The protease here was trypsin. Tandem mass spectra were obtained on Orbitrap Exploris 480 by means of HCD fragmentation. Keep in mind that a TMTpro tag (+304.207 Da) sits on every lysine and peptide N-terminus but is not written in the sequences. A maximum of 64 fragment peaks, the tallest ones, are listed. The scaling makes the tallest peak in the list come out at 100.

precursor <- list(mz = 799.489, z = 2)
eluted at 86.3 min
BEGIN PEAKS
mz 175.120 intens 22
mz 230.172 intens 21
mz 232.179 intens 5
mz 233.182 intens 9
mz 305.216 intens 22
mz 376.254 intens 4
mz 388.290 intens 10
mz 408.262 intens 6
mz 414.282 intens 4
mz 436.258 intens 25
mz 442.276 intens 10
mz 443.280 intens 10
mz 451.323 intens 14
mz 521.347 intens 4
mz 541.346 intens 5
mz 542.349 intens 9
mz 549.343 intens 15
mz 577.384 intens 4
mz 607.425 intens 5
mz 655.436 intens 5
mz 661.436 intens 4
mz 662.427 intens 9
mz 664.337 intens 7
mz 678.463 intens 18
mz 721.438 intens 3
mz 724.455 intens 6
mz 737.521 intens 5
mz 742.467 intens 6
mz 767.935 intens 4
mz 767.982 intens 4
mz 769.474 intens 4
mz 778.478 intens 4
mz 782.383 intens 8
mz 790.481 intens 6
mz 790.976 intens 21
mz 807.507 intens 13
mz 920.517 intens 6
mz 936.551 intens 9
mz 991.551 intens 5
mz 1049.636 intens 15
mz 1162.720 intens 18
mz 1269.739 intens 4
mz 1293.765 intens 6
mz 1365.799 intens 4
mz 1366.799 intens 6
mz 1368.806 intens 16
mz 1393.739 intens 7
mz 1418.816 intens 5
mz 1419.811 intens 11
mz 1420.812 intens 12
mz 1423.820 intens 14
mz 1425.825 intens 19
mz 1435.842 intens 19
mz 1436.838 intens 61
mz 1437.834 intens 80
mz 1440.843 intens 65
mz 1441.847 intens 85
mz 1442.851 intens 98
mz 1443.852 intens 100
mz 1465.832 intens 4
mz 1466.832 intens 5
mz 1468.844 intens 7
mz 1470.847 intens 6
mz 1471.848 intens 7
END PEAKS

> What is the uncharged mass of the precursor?
That works out to 1596.963 Da: (m/z − 1.00728) × 2.

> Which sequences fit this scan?
MIIEEAKR (0.99)

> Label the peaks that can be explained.
y1+ 175.120 | cleaved tag 305.216 | a1+ 408.262 | b1+ 436.258 | a2+ 521.347 | b2+ 549.343 | y2+ 607.425 | y3-NH3+ 661.436 | b3+ 662.427 | y3+ 678.463 | parent-H2O++ 790.481 | parent-NH3++ 790.976 | y4+ 807.507 | b5+ 920.517 | y5+ 936.551 | b6+ 991.551 | y6+ 1049.636 | y7+ 1162.720

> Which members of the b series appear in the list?
b1, b2, b3, b5 and b6.

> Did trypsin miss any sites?
Missed sites: 1, after K7.